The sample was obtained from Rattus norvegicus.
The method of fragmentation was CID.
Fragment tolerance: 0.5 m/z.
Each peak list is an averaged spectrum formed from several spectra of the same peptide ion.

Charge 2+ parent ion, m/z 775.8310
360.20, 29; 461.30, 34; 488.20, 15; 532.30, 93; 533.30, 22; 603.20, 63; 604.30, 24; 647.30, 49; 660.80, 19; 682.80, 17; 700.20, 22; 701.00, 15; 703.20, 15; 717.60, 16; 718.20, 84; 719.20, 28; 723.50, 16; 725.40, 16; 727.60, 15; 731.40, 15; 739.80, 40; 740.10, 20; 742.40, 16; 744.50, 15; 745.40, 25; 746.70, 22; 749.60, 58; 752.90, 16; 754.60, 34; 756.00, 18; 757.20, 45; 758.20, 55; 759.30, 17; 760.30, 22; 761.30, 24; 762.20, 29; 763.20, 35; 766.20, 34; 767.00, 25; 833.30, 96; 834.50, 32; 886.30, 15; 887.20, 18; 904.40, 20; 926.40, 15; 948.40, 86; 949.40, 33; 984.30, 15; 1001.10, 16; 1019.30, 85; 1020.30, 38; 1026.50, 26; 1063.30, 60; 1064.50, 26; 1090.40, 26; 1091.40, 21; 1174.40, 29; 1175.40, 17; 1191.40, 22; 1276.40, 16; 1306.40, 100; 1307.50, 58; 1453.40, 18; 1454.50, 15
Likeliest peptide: PFDQDDWDAWQK - confident, 99%
Formula: C71H91N17O23 | Matched intensity: 60% | Cleavages seen: 9 of 11
Assignments:
360.20, 29 = b3; 461.30, 34 = y3; 488.20, 15 = b4; 532.30, 93 = y4; 533.30, 22 = y4 isotope; 603.20, 63 = b5; 604.30, 24 = b5 isotope; 647.30, 49 = y5; 660.80, 19 = unknown; 682.80, 17 = unknown; 700.20, 22 = b6-H2O; 701.00, 15 = unknown; 703.20, 15 = unknown; 717.60, 16 = unknown; 718.20, 84 = b6; 719.20, 28 = b6 isotope; 723.50, 16 = unknown; 725.40, 16 = unknown; 727.60, 15 = unknown; 731.40, 15 = unknown; 739.80, 40 = unknown; 740.10, 20 = unknown; 742.40, 16 = unknown; 744.50, 15 = unknown; 745.40, 25 = unknown; 746.70, 22 = unknown; 749.60, 58 = unknown; 752.90, 16 = unknown; 754.60, 34 = unknown; 756.00, 18 = unknown; 757.20, 45 = unknown; 758.20, 55 = unknown; 759.30, 17 = unknown; 760.30, 22 = unknown; 761.30, 24 = unknown; 762.20, 29 = unknown; 763.20, 35 = unknown; 766.20, 34 = unknown; 767.00, 25 = unknown; 833.30, 96 = y6; 834.50, 32 = unknown; 886.30, 15 = b7-H2O; 887.20, 18 = b7-NH3; 904.40, 20 = b7; 926.40, 15 = unknown; 948.40, 86 = y7; 949.40, 33 = y7 isotope; 984.30, 15 = unknown; 1001.10, 16 = unknown; 1019.30, 85 = b8; 1020.30, 38 = b8 isotope; 1026.50, 26 = unknown; 1063.30, 60 = y8; 1064.50, 26 = y8 isotope; 1090.40, 26 = b9; 1091.40, 21 = b9 isotope; 1174.40, 29 = y9-NH3; 1175.40, 17 = y9-NH3 isotope; 1191.40, 22 = y9; 1276.40, 16 = b10; 1306.40, 100 = y10; 1307.50, 58 = y10 isotope; 1453.40, 18 = unknown; 1454.50, 15 = unknown